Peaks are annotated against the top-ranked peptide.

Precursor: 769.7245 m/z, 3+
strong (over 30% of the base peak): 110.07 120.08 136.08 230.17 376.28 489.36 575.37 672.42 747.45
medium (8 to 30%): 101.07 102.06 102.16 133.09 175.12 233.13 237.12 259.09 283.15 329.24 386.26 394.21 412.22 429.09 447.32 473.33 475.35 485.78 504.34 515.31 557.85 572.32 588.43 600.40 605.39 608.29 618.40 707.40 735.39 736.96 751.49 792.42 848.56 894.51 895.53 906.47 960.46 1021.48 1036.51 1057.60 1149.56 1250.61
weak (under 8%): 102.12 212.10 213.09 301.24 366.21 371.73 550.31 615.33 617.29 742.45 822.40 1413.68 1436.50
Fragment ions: 376.28: y1 +K[TMT6plex]; 489.36: y2 +I; 618.40: y3 +E; 747.45: y4 +E; 894.51: y5 +F; 386.26: b2 +[TMT6plex]-GV; 515.31: b3 +E; 572.32: b4 +G; 735.39: b5 +Y; 792.42: b6 +G; 1021.48: b8 +ND; 600.40: y3-H2O; 707.40: a5; 259.09: EE internal; 101.07: imm Q; 102.06: imm E; 120.08: imm F; 136.08: imm Y; 230.17: cleaved tag
Sequence: [TMT6plex]-GVEGYGNDQTYFEEIK[TMT6plex] - almost certain
Elemental formula: C98[13C]8H157N21[15N]2O34
Theoretical neutral mass: 2306.1472 Da
Precursor mass error: +1.9 ppm
Backbone bonds with an ion: 11 of 15
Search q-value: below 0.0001
Order taken from the database: G1-V2, N7-D8, Q9-Y11

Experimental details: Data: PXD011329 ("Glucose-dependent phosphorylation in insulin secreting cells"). Organism of origin: Rattus norvegicus. Conditions of this sample: strain: INS-1E; material: cell lysate; medium: Krebs-Ringer bicarbonate HEPES buffer; multiplexed conditions: high glucose 16.7 mM and low glucose 2.5 mM at 5, 30 and 60 min. Digestion was done with trypsin. Measured on LTQ Orbitrap Elite.